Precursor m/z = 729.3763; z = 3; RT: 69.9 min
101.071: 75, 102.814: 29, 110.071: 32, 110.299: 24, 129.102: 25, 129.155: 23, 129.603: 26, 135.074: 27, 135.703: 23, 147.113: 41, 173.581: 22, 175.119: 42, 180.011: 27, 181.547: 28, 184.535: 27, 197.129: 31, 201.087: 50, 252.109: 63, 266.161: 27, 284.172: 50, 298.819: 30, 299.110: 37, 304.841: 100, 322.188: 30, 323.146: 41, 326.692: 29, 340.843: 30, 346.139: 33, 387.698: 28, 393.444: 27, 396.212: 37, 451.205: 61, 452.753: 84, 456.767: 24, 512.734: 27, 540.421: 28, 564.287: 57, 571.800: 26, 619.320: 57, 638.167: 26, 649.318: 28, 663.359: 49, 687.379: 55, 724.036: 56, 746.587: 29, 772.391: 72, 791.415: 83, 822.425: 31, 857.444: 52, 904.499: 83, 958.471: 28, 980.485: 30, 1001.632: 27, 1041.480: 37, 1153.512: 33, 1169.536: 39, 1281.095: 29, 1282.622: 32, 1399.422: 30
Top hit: NHAQIVQLLQDGQYFFHK (confidence 99%)
PTMs: none | Theoretical neutral mass: 2185.1069 Da | Error: +0.1 ppm | Matched intensity: 42% | Bonds covered: 11 of 17 | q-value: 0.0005 | Measured neutral mass: 2185.107 Da | Residues the ladder does not order: N1-H2, D11-F16
Labelled peaks:
m/z 101.071: imm Q
m/z 110.071: imm H
m/z 129.102: y1-H2O
m/z 147.113: y1
m/z 252.109: b2
m/z 266.161: y2-H2O
m/z 284.172: y2
m/z 323.146: b3
m/z 387.698: b7-NH3 2+
m/z 396.212: b7 2+
m/z 451.205: b4
m/z 452.753: b8 2+
m/z 512.734: y8-NH3 2+
m/z 564.287: b5
m/z 663.359: b6
m/z 791.415: b7
m/z 904.499: b8
m/z 1041.480: y8
m/z 1169.536: y9
m/z 1282.622: y10

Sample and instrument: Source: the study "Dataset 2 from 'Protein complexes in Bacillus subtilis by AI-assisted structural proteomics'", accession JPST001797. The biological source of the sample is Bacillus subtilis subsp. subtilis str. 168. Proteolysis was carried out with trypsin. The instrument used was Q Exactive HF.